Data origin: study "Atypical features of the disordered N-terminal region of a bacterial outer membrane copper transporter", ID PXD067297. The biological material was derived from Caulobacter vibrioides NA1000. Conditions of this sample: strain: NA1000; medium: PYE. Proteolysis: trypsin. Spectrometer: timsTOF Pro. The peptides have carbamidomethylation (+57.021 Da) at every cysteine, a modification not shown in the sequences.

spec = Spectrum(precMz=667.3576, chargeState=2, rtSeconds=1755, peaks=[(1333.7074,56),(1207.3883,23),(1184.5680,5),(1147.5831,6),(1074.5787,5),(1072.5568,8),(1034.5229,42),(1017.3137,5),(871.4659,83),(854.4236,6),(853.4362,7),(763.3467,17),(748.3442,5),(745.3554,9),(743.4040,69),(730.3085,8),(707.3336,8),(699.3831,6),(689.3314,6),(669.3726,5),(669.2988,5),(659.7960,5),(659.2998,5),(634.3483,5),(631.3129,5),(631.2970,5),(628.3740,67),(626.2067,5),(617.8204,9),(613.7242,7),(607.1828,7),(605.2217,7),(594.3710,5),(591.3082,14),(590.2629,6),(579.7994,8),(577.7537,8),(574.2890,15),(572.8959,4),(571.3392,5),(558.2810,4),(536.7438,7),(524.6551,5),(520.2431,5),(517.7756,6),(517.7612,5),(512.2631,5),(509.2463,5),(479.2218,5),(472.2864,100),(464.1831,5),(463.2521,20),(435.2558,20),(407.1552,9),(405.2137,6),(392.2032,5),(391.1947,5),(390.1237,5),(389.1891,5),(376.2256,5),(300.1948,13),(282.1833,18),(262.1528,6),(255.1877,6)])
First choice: VSIYQDGVPISR (confidence 99%)
Modifications: none
Molecular formula: C59H96N16O19
Calculated monoisotopic mass: 1332.7038 Da
Precursor mass error: -2.3 ppm
Share of listed intensity explained: 69%
Bond coverage: 7 of 11
Observed mass: 1332.701 Da
Peak annotations: y2 at 262.1528, b3-18 at 282.1833, b3 at 300.1948, internal-IYQ at 405.2137, internal-YQD at 407.1552, a4 at 435.2558, b4 at 463.2521, y4 at 472.2864, y9-17^2 at 509.2463, y9^2 at 517.7612, b5-17 at 574.2890, b5 at 591.3082, y11^2 at 617.8204, y6 at 628.3740, y7 at 743.4040, b7-18 at 745.3554, y8-18 at 853.4362, y8-17 at 854.4236, y8 at 871.4659, y9 at 1034.5229, b10 at 1072.5568, precursor at 1333.7074